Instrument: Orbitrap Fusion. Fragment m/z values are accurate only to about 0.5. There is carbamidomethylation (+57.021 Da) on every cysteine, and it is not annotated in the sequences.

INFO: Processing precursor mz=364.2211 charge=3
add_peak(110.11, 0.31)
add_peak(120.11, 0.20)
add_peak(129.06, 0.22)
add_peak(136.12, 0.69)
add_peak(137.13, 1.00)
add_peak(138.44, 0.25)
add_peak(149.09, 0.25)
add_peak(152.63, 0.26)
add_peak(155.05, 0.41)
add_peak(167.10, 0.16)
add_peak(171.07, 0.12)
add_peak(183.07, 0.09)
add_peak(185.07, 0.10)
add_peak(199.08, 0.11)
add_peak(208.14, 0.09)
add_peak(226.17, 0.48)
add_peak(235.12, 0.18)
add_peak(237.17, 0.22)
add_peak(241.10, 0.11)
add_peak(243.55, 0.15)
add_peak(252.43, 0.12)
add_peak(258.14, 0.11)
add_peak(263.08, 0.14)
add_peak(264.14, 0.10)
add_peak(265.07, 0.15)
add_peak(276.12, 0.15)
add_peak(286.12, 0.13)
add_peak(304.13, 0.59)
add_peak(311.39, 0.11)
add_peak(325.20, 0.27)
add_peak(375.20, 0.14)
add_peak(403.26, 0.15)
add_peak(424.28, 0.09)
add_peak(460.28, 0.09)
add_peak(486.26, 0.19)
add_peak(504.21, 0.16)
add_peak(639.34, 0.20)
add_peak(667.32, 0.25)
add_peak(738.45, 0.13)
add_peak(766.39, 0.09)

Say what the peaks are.
155.05 (y1 +K(+8)), 226.17 (y2 +A), 325.20 (y3 +V), 424.28 (y4 +V), 304.13 (b2 +R(+10)H), 152.63 (b2^2), 403.26 (b3 +V), 504.21 (b4 +T), 667.32 (b5 +Y), 766.39 (b6 +V), 137.13 (y1-H2O), 208.14 (y2-H2O), 286.12 (b2-H2O), 486.26 (b4-H2O), 276.12 (a2), 110.11 (imm. H), 136.12 (imm. Y)

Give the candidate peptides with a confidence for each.
R(+10)HVTYVVAK(+8)
Confidence in the match: 0.99

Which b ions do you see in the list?
b2, b3, b4, b5 and b6.